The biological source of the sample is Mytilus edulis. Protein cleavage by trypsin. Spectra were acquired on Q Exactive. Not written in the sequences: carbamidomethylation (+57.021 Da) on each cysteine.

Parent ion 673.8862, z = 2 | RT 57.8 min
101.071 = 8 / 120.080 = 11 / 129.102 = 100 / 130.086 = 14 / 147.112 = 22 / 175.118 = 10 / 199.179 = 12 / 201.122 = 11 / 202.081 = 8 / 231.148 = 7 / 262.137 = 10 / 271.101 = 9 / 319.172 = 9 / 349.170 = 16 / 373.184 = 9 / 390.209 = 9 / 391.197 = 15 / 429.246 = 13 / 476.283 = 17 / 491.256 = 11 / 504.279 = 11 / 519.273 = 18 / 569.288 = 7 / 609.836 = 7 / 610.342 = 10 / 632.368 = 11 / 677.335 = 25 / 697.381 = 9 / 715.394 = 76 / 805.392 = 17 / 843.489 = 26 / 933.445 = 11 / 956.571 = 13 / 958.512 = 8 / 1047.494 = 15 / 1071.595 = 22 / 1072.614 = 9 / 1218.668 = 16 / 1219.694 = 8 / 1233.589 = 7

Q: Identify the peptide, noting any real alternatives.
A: KFDIKPVGLSDK
Conf.: 0.99

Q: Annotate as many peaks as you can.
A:
  129.102 y1-H2O+
  715.394 y7+
  843.489 y8+
  1071.595 y10+
  147.112 y1+
  519.273 y5+
  476.283 a4+
  349.170 y3+
  1218.668 y11+
  391.197 b3+
  130.086 y1-NH3+
  956.571 y9+
  632.368 b5+
  201.122 int LS
  504.279 b4+
  120.080 imm F
  610.342 y11++ isotope
  262.137 y2+
  697.381 y7-H2O+
  373.184 b3-H2O+
  609.836 y11++
  569.288 int PVGLSD